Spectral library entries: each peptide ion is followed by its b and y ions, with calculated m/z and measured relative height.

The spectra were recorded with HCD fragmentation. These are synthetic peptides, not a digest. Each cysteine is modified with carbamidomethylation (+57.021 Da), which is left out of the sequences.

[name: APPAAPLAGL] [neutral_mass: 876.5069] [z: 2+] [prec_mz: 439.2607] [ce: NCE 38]
#mz | Height | assignment
132.10 | 98 | y1
169.10 | 39 | b2
189.12 | 74 | y2
260.16 | 7 | y3
266.15 | 41 | b3
337.19 | 100 | b4
408.22 | 56 | b5
470.30 | 10 | y5
505.28 | 21 | b6
618.36 | 29 | b7
689.40 | 4 | b8
746.42 | 2 | b9
END

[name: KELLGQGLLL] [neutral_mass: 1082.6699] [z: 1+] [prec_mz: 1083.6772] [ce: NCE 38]
#mz | Height | assignment
132.10 | 2 | y1
245.19 | 19 | y2
258.14 | 61 | b2
371.23 | 100 | b3
484.31 | 53 | b4
541.33 | 31 | b5
669.39 | 18 | b6
726.41 | 30 | b7
839.50 | 23 | b8
952.58 | 8 | b9
END

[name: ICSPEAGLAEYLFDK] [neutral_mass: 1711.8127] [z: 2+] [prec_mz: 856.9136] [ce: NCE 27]
#mz | Height | assignment
147.11 | 4 | y1
262.14 | 8 | y2
274.12 | 54 | b2
361.15 | 26 | b3
409.21 | 12 | y3
522.29 | 10 | y4
587.25 | 3 | b5
658.29 | 5 | b6
676.84 | 67 | y12^2
685.36 | 12 | y5
715.31 | 4 | b7
720.36 | 37 | y13^2
800.37 | 10 | y14^2
814.40 | 11 | y6
828.39 | 3 | b8
885.44 | 24 | y7
998.52 | 9 | y8
1055.54 | 47 | y9
1126.58 | 31 | y10
1191.54 | 3 | b11
1255.62 | 13 | y11
1352.67 | 100 | y12
1439.71 | 95 | y13
1599.74 | 4 | y14
END

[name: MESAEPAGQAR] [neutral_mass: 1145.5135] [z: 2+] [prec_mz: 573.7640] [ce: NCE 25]
#mz | Height | assignment
175.12 | 2 | y1
261.09 | 32 | b2
300.17 | 5 | y6^2
348.12 | 10 | b3
419.16 | 7 | b4
431.24 | 4 | y4
443.72 | 3 | y9^2
502.27 | 2 | y5
508.24 | 3 | y10^2
548.20 | 18 | b5
599.33 | 100 | y6
728.37 | 19 | y7
799.41 | 11 | y8
886.44 | 45 | y9
1015.48 | 5 | y10
END

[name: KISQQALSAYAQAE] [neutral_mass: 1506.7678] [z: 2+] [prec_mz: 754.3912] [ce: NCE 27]
#mz | Height | assignment
148.06 | 50 | y1
219.10 | 64 | y2
242.19 | 12 | b2
347.16 | 29 | y3
418.19 | 21 | y4
428.75 | 11 | b8^2
464.27 | 16 | b9^2
545.80 | 36 | b10^2
645.35 | 18 | b12^2
656.37 | 25 | b6
680.86 | 61 | b13^2
769.46 | 54 | b7
856.49 | 28 | b8
927.53 | 100 | b9
1090.59 | 75 | b10
1161.63 | 53 | b11
1289.68 | 21 | b12
END